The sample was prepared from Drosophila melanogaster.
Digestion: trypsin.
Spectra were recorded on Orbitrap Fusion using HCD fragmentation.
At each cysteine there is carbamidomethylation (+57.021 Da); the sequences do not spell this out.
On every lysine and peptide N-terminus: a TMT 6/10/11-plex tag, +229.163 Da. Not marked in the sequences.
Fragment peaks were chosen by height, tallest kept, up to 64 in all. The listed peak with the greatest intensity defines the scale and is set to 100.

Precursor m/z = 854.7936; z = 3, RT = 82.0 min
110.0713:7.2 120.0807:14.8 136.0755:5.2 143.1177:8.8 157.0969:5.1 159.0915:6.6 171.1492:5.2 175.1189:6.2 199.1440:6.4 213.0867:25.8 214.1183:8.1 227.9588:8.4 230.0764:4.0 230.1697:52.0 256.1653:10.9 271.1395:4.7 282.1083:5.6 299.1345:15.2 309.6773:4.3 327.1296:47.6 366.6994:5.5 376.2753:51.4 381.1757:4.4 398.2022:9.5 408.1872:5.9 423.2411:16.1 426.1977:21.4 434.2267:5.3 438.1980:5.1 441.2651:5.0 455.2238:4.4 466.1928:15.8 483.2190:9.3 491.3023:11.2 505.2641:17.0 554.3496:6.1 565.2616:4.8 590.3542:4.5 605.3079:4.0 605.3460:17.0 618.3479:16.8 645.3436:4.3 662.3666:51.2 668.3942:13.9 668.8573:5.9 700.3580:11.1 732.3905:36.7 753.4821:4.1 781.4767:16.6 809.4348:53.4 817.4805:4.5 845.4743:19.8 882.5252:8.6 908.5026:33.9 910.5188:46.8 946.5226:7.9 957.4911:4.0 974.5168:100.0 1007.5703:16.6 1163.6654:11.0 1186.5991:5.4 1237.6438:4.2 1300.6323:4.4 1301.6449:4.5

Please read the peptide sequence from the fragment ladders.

At charge 3+, a precursor m/z of 854.7936 gives a neutral mass of 2561.359 Da.

The y ladder begins at 19.018 (water plus a proton) and is read from the C-terminus:
y1 376.2753: +357.2575 = K(+229.16)
y2 491.3023: +115.0270 = D
y3 605.3460: +114.0437 = N
y4 662.3666: +57.0206 = G
y5 809.4348: +147.0682 = F
y6 908.5026: +99.0678 = V
y7 1007.5703: +99.0677 = V
y 1163.6654: +156.0951 = a gap that fits R, or G + V (order open)
The gap from the last y ion to the whole peptide (MH+) is 1398.70, which corresponds to residues left unassigned

b ladder as read from the N-terminus, with a proton (1.007) as the base:
b2 434.2267: +433.2194 = a gap that fits G + M(+15.99), after taking off the terminal +229.16 (order open)
b3 505.2641: +71.0374 = A
b4 618.3479: +113.0838 = L/I
b5 732.3905: +114.0426 = N
b6 845.4743: +113.0838 = L/I
b7 974.5168: +129.0425 = E
b9 1186.5991: +212.0823 = a gap that fits D + P (order open)
b10 1300.6323: +114.0332 = N

From b 1300.6323, y 1163.6654 and the neutral mass: 99.08 = V

Result: [gap 433.2194]ALNLE[gap 212.0823]NV[gap 156.0951]VVFGNDK, incomplete where a mass is shown. L is written for L/I.

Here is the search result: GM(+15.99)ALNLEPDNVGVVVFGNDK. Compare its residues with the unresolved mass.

(+229.16)-GM(+15.99) weighs 433.220, for the gap of 433.2194.
PD weighs 212.080, for the gap of 212.0823.
GV weighs 156.090, for the gap of 156.0951.
Whole peptide: calculated 2561.357 Da, measured 2561.359.

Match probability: 99%
Fragment matches: 376.2753 = y1, 491.3023 = y2, 605.3460 = y3, 662.3666 = y4, 809.4348 = y5, 908.5026 = y6, 1007.5703 = y7, 1163.6654 = y9, 434.2267 = b2, 505.2641 = b3, 618.3479 = b4, 732.3905 = b5, 845.4743 = b6, 974.5168 = b7, 1186.5991 = b9, 1300.6323 = b10, 645.3436 = y4-NH3, 441.2651 = b3-CH4SO, 554.3496 = b4-CH4SO, 668.3942 = b5-CH4SO, 781.4767 = b6-CH4SO, 910.5188 = b7-CH4SO, 957.4911 = b7-NH3, 590.3542 = a4, 817.4805 = a6, 946.5226 = a7, 157.0969 = internal-VG, 171.1492 = internal-VV-CO, 199.1440 = internal-VV, 213.0867 = internal-PD, 214.1183 = internal-NV, 230.0764 = internal-DN, 256.1653 = internal-VGV, 271.1395 = internal-NVG, 327.1296 = internal-PDN, 426.1977 = internal-PDNV, 483.2190 = internal-PDNVG, 120.0807 = imm. F, 230.1697 = cleaved tag, 1301.6449 = b10 iso1